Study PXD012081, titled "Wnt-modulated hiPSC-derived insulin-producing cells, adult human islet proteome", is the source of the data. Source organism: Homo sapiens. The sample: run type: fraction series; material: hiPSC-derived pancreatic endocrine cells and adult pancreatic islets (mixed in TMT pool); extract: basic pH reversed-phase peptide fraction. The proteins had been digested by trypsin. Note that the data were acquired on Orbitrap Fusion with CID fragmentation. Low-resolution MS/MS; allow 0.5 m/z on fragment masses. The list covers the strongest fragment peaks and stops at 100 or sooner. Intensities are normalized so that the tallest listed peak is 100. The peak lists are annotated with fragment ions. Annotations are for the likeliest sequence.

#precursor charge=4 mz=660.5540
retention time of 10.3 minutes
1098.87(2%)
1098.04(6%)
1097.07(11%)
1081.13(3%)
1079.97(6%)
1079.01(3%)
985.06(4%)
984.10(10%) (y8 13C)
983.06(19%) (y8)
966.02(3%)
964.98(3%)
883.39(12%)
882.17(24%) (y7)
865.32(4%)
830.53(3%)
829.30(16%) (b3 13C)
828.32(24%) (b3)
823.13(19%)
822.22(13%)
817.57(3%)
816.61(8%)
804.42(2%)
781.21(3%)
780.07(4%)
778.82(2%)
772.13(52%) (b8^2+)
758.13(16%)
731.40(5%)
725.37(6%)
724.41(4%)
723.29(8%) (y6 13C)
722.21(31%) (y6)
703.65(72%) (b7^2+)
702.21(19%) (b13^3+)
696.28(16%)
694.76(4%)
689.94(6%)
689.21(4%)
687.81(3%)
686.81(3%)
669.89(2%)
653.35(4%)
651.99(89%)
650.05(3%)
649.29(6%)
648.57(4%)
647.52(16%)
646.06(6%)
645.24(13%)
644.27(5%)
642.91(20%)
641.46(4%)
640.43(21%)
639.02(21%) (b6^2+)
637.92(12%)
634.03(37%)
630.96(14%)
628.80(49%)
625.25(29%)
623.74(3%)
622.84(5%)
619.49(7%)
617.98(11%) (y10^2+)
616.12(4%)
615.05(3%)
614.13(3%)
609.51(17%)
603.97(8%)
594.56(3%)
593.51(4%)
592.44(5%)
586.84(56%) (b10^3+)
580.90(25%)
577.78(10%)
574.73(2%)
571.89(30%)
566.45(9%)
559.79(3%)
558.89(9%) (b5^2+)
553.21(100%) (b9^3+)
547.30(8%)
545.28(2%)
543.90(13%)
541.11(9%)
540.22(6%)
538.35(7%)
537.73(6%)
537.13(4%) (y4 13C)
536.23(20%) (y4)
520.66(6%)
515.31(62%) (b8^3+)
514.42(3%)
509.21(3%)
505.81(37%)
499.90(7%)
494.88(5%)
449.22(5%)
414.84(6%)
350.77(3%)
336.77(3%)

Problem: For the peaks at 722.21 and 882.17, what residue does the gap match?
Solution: Measured gap 159.96 versus residue mass 160.03: a match to cysteine (C) with carbamidomethylation.

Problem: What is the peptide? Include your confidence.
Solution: [TMT6plex]-K[TMT6plex]LQC[Carbamidomethyl]QC[Carbamidomethyl]EHNTC[Carbamidomethyl]GESC[Carbamidomethyl]NR
Confidence: high

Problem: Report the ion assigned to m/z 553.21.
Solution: m/z: 553.21 | Ion: b9^3+ | Description: the first 9 residues (KLQCQCEHN), charge 3+